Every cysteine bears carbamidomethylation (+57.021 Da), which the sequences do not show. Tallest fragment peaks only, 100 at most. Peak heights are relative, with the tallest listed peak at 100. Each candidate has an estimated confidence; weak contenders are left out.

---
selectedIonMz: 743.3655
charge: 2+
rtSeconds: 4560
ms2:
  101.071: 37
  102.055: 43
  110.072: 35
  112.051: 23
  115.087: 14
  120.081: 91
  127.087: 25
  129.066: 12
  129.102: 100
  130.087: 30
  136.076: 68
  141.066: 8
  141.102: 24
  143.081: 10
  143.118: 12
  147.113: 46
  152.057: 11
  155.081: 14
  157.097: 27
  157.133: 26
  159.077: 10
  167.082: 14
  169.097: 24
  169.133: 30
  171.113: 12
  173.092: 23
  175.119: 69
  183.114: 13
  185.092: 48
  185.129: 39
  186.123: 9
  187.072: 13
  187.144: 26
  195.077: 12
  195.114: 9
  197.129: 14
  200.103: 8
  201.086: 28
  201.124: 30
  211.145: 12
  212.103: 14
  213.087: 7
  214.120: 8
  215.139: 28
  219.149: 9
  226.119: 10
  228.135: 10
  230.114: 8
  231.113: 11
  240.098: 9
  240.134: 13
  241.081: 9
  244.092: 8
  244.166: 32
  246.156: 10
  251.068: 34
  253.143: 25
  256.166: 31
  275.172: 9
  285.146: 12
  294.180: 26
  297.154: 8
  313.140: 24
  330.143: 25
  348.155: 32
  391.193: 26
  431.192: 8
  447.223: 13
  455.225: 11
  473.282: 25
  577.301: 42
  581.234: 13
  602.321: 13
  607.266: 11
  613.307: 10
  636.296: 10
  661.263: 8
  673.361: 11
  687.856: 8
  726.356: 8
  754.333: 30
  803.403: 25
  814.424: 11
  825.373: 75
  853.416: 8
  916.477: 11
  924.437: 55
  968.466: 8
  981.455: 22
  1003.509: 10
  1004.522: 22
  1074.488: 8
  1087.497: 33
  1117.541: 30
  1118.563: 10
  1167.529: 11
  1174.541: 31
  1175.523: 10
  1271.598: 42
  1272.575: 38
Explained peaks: y1 at 175.119 | y3 at 391.193 | y5 at 607.266 | y6 at 754.333 | y7 at 825.373 | y8 at 924.437 | y9 at 1087.497 | y10 at 1174.541 | y11 at 1271.598 | y11^2 at 636.296 | b2 at 215.139 | b2-H2O at 197.129 | b3-H2O at 294.180 | a2 at 187.144 | internal-PSY-H2O at 330.143 | internal-PSY at 348.155 | internal-PSYV at 447.223 | Imm-E at 102.055 | Imm-F at 120.081 | Imm-Y at 136.076
Top hit: ITPSYVAFTDSER
How sure: high
Calculated mass: 1484.7147 Da
Error: +1.2 ppm
Explained intensity: 34%
From protein: Uncharacterized protein (D9Q98_003713, A0A9D4TT65)
Residues: 68-80
Species: Chlorella vulgaris
Residues the ladder does not order: I1-T2, T9-D10, S11-E12

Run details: The sample is from Chlorella vulgaris. Sample details: material: whole cells; treatment: spark discharge; extract: pellet; time: directly processed. Digestion of the proteins employed trypsin. Recorded with HCD fragmentation (instrument: Q Exactive).